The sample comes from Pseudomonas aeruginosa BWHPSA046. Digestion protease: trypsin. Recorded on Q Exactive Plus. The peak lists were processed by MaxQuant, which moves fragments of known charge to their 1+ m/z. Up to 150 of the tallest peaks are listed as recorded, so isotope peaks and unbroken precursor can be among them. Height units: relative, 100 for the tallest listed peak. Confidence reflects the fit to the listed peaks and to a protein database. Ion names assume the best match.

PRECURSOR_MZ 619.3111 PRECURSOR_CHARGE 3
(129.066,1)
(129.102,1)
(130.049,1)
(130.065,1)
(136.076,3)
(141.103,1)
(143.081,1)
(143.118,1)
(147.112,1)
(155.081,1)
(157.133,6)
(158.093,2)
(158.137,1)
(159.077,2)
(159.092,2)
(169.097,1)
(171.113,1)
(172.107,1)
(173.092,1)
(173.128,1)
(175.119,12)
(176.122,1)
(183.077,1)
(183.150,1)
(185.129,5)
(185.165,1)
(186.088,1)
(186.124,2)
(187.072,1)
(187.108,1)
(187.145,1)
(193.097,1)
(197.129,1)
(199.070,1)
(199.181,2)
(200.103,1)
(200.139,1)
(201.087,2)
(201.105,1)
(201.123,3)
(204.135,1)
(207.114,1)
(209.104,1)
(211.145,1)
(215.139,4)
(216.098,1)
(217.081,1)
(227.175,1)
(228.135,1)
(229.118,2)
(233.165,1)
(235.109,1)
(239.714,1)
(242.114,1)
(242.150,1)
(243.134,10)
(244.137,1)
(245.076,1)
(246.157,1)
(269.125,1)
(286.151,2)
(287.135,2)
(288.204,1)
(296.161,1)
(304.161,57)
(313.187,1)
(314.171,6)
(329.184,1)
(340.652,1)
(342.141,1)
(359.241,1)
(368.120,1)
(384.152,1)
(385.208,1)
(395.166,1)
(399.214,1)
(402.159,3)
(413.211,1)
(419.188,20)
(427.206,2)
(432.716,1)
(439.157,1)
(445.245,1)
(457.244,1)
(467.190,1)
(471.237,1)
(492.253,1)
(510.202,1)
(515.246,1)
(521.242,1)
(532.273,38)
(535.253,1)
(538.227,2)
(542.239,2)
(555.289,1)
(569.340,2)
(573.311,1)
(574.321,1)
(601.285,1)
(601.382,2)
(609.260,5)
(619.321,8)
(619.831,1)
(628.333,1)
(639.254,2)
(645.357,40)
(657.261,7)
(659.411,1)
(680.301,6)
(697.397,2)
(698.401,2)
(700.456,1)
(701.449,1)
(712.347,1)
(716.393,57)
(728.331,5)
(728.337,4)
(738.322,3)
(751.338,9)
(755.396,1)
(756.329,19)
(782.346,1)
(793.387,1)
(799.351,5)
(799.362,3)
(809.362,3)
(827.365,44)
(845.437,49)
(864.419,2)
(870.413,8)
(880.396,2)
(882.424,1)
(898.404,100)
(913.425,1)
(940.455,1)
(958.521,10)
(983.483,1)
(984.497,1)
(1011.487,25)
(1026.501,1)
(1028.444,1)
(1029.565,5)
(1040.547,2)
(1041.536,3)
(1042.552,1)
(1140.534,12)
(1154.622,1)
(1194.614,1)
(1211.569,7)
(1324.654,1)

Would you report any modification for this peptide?
Modifications to report: none.

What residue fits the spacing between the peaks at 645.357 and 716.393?
Gap: 71.036 | Match: alanine (A) | Residue mass: 71.037

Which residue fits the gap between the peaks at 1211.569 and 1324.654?
The step is 113.085; leucine or isoleucine (L/I) has residue mass 113.084 and matches it.

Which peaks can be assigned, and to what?
143.081 → internal AA
143.118 → internal VA-CO
157.133 → internal AL-CO
158.093 → y1-NH3
158.137 → internal AL-CO iso1
171.113 → internal VA
173.092 → internal EA-CO
175.119 → y1
176.122 → y1 iso1
183.077 → internal EA-H2O
185.129 → internal AL
199.181 → internal LI-CO
201.087 → internal EA
201.105 → b2-H2O
201.123 → internal ID-CO
209.104 → internal AH
215.139 → internal LE-CO
217.081 → internal DE-CO
227.175 → internal LI
229.118 → internal ID
242.150 → internal VAA
243.134 → internal LE
244.137 → internal LE iso1
245.076 → internal DE
286.151 → y2-H2O
287.135 → y2-NH3
296.161 → internal ALE-H2O
304.161 → y2
314.171 → internal ALE
368.120 → internal HDD
385.208 → internal AALE
395.166 → internal AAHD
399.214 → a4
402.159 → y3-NH3
419.188 → y3
427.206 → b4
439.157 → internal AHDD
467.190 → internal HDDV
515.246 → y4-NH3
532.273 → y4
542.239 → b5
628.333 → y5-NH3
639.254 → b6-H2O
645.357 → y5
657.261 → b6
716.393 → y6
728.337 → a7
738.322 → b7-H2O
756.329 → b7
809.362 → b8-H2O
827.365 → b8
845.437 → y7
870.413 → a9
880.396 → b9-H2O
898.404 → b9
958.521 → y8
1011.487 → b10
1029.565 → y9
1140.534 → b11
1211.569 → b12
1324.654 → b13

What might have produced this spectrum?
{"FAAHDDVAALEALIDER": "confident"}

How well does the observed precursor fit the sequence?
The m/z should be 619.3110 in theory, so the error is +0.2 ppm.

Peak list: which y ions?
y1, y2, y3, y4, y5, y6, y7, y8 and y9.

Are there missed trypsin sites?
None present.